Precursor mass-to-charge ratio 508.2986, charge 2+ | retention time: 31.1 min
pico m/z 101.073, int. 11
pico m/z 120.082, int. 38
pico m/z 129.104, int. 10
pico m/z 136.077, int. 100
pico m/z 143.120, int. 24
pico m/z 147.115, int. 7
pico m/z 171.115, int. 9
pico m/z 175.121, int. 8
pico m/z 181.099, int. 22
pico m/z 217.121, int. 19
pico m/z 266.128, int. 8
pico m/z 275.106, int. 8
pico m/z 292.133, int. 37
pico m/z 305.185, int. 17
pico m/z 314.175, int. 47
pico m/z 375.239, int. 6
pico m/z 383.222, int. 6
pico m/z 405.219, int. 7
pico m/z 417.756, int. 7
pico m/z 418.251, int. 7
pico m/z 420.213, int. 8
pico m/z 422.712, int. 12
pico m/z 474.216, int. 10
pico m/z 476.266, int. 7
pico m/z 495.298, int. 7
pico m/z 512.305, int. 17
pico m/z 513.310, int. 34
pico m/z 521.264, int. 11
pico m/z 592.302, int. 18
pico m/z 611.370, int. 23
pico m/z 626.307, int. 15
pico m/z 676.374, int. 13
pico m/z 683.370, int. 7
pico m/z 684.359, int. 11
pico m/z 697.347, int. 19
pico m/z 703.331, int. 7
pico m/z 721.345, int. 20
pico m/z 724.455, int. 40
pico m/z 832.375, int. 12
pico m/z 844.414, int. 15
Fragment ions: y1 at 175.121 | y3 at 375.239 | y4 at 512.305 | y5 at 611.370 | y6 at 724.455 | b2 at 292.133 | b3 at 405.219 | y7-H2O^2 at 417.756 | y7-NH3^2 at 418.251 | b2-NH3 at 275.106 | imm Q at 101.073 | imm Y at 136.077
Best match: YQIVHTVR
P(correct): 90%
Modifications: none; Formula: C46H74N14O12; Theoretical neutral mass: 1014.5611 Da; Mass error: +21.2 ppm; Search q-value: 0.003; From protein: bis(5'-nucleosyl)-tetraphosphatase (symmetrical) (yqeK, A0A9Q3XVP4); Residues: 162-169; Protein's organism: Leuconostoc gasicomitatum; Observed mass: 1014.583 Da; Order taken from the database: Y1-Q2, T6-V7
Apparently also in the isolation window: KALEAYQEATDGTK, charge 3, m/z 508.93; its peaks: y1 at 147.115 | y3 at 305.185 | y4 at 420.213 | b5 at 513.310 | y5 at 521.264 | y6 at 592.302 | b6 at 676.374 | y7 at 721.345

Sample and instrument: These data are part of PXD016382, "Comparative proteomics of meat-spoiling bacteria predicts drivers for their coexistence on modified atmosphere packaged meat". Conditions of this sample: material: bacterial cells; medium: meat simulation medium; time: exponential growth phase. Digested with trypsin. Mass spectrometer Q Exactive HF-X, fragmentation HCD.